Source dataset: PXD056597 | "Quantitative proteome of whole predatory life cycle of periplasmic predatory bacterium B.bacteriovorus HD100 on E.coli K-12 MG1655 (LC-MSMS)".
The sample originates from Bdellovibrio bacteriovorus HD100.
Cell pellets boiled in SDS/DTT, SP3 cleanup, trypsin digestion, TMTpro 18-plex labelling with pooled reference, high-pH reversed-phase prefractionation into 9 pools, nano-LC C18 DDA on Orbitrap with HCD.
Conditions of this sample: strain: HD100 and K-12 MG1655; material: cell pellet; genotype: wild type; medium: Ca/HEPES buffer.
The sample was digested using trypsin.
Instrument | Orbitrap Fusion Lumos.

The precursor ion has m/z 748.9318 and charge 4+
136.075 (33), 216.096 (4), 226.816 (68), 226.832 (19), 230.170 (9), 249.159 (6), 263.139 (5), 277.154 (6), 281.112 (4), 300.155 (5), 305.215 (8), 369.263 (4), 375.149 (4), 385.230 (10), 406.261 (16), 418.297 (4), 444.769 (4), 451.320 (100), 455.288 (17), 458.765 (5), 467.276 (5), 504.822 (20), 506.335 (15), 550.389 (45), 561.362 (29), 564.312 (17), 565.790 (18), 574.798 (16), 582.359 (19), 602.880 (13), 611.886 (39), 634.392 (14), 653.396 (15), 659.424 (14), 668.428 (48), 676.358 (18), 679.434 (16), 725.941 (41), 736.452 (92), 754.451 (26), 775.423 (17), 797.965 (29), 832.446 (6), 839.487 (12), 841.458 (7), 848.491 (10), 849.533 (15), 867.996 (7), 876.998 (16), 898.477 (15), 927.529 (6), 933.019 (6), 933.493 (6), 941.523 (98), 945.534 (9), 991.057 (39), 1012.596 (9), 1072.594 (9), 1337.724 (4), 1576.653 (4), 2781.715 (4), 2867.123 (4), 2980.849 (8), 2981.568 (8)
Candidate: (tmtpro)-K(tmtpro)GDVITLDGSTGEVYLGEVK(tmtpro) (confidence 99%)
Modified residues: a TMTpro tag on the N-terminus, a TMTpro tag on K1 and a TMTpro tag on K20
Precursor error: +1.0 ppm
Intensity explained: 69%
Cleavages seen: 18 of 19
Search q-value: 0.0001
From protein: Pyruvate, phosphate dikinase (ppdK, Q6MNT6)
Precursor neutral mass: 2991.698 Da
Ions assigned: y1 +K(tmtpro) (451.320), y2 +V (550.389), y3 +E (679.434), y4 +G (736.452), y5 +L (849.533), y6 +Y (1012.596), b1^2+ +(tmtpro)-K(tmtpro) (369.263), b3^2+ +GD (455.288), b4^2+ +V (504.822), b5^2+ +I (561.362), b6^2+ +T (611.886), b7^2+ +L (668.428), b8^2+ +D (725.941), b9^2+ +G (754.451), b10^2+ +S (797.965), b11^2+ +T (848.491), b12^2+ +G (876.998), b13^2+ +E (941.523), b14^2+ +V (991.057), b15^2+ +Y (1072.594), b6-18^2+ (602.880), b7-18^2+ (659.424), b11-18^2+ (839.487), b12-18^2+ (867.996), b13-17^2+ (933.019), internal YL-28 (249.159), internal VY (263.139), internal YL (277.154), internal LGE (300.155), internal STGE (375.149), Y immonium (136.075), whole tag (305.215)